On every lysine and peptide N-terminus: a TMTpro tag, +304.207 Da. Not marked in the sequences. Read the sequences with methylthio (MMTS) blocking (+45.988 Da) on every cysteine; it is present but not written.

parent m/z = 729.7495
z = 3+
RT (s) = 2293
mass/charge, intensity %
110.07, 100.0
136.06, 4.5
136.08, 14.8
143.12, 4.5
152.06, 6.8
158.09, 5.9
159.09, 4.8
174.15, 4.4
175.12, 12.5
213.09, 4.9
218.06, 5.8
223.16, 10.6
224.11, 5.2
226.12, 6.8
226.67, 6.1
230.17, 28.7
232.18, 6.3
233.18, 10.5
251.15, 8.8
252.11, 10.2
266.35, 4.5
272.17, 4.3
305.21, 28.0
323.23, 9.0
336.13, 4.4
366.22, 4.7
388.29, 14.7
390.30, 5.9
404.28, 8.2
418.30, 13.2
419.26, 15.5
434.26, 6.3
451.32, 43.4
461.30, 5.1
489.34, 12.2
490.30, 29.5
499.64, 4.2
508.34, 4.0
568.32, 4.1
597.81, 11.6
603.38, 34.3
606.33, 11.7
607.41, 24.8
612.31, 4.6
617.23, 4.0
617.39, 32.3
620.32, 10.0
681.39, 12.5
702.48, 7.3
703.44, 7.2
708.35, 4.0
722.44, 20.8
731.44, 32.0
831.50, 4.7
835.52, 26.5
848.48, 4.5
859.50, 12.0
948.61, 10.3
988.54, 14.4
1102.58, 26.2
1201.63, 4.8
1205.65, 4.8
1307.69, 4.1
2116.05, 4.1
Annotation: 110.07 is imm H, 223.16 is internal-HI-CO, 224.11 is internal-NH-CO, 251.15 is internal-HI, 252.11 is internal-NH, 305.21 is intact tag, 419.26 is b1, 451.32 is y1, 490.30 is b2, 603.38 is b3, 607.41 is y3, 620.32 is b8++, 703.44 is a4, 722.44 is y4, 731.44 is b4, 831.50 is a5, 835.52 is y5, 859.50 is b5, 948.61 is y6, 988.54 is b6, 1102.58 is b7
Possible peptides:
* NALQQENHIIDGVK [confident]
Modified residues: only the fixed ones
Monoisotopic mass: 2186.2305 Da
Explained intensity: 58%
Source protein: SRA stem-loop-interacting RNA-binding protein, mitochondrial (SLIRP, Q9GZT3)
Organism: Homo sapiens
Neutral mass: 2186.227 Da

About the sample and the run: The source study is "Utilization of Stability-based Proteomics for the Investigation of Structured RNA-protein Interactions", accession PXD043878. The sample under study is from Homo sapiens. The sample: strain: LNCaP; material: nuclear lysate. Protein cleavage by trypsin. These are HCD spectra acquired on Orbitrap Exploris 480.